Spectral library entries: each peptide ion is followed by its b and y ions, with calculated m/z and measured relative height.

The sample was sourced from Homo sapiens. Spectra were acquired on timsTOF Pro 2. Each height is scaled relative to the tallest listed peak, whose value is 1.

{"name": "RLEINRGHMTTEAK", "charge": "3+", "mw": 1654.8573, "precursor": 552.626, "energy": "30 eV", "ions": [[218.150,1.00,"y2"],[399.235,0.84,"b3"],[488.775,0.58,"b8++"],[554.296,0.92,"b9++"],[604.819,0.85,"b10++"],[655.343,0.84,"b11++"],[719.865,0.44,"b12++"],[755.383,0.70,"b13++"]]}

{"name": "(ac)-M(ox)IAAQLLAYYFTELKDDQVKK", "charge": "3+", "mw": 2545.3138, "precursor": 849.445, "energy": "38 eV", "ions": [[303.137,0.53,"b2"],[374.174,0.37,"b3"],[445.212,0.31,"b4"],[573.270,0.35,"b5"],[617.362,0.29,"y5"],[686.354,0.45,"b6"],[732.389,0.25,"y6"],[838.930,0.95,"y13++"],[860.484,0.33,"y7"],[870.475,0.22,"b8"],[874.449,0.33,"y14++"],[930.991,0.42,"y15++"],[987.533,0.62,"y16++"],[1051.562,0.38,"y17++"],[1087.081,1.00,"y18++"],[1102.610,0.16,"y9"],[1122.599,0.51,"y19++"],[1179.141,0.45,"y20++"],[1350.726,0.34,"y11"]]}

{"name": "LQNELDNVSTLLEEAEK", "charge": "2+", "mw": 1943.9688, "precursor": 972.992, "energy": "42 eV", "ions": [[242.150,0.55,"b2"],[276.155,0.74,"y2"],[347.193,0.62,"y3"],[356.193,0.56,"b3"],[476.235,0.42,"y4"],[485.235,0.90,"b4"],[598.320,0.58,"b5"],[605.278,0.96,"y5"],[713.346,0.78,"b6"],[718.362,0.39,"y6"],[827.389,0.55,"b7"],[831.446,0.45,"y7"],[926.458,0.92,"b8"],[932.494,0.46,"y8"],[1013.490,0.23,"b9"],[1019.526,1.00,"y9"],[1118.594,0.12,"y10"],[1232.637,0.60,"y11"],[1347.664,0.40,"y12"],[1460.748,0.18,"y13"],[1469.748,0.26,"b13"],[1598.791,0.14,"b14"]]}

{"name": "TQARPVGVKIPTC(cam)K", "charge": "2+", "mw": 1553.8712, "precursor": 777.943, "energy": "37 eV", "ions": [[307.143,0.40,"y2"],[408.191,1.00,"y3"],[457.252,0.51,"b4"],[505.244,0.80,"y4"],[653.373,0.42,"b6"],[746.423,0.78,"y6"],[809.463,0.53,"b8"],[902.513,0.60,"y8"],[937.558,0.06,"b9"],[1050.642,0.96,"b10"]]}

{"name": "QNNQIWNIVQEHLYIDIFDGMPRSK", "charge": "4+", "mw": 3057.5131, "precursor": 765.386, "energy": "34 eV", "ions": [[338.184,0.94,"y6++"],[487.299,0.25,"y4"],[618.339,0.89,"y5"],[675.361,1.00,"y6"],[777.903,0.83,"y13++"],[790.388,0.56,"y7"],[846.432,0.77,"y14++"],[898.417,0.48,"b7"],[937.456,0.82,"y8"],[974.983,0.76,"y16++"],[1004.997,0.66,"b16++"],[1081.059,0.51,"y18++"]]}

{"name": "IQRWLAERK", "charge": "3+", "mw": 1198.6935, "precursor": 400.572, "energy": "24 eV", "ions": [[292.669,1.00,"b4++"],[303.214,0.30,"y2"],[432.257,0.30,"y3"],[479.783,0.45,"y7++"],[503.294,0.59,"y4"],[527.301,0.39,"b8++"],[543.812,0.75,"y8++"],[584.330,0.62,"b4"],[616.378,0.28,"y5"],[697.414,0.31,"b5"],[802.457,0.20,"y6"],[897.494,0.21,"b7"]]}

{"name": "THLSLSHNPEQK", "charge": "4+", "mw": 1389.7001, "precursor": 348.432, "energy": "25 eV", "ions": [[239.114,0.82,"b2"],[352.198,0.54,"b3"],[420.204,0.64,"y7++"],[445.728,1.00,"b8++"],[501.267,0.41,"y4"],[615.310,0.40,"y5"]]}

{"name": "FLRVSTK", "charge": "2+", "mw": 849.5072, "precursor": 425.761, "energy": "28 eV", "ions": [[335.193,0.48,"y3"],[417.261,0.45,"b3"],[434.261,0.36,"y4"],[516.329,0.39,"b4"],[590.362,0.13,"y5"],[603.361,0.67,"b5"],[703.446,1.00,"y6"],[704.409,0.46,"b6"]]}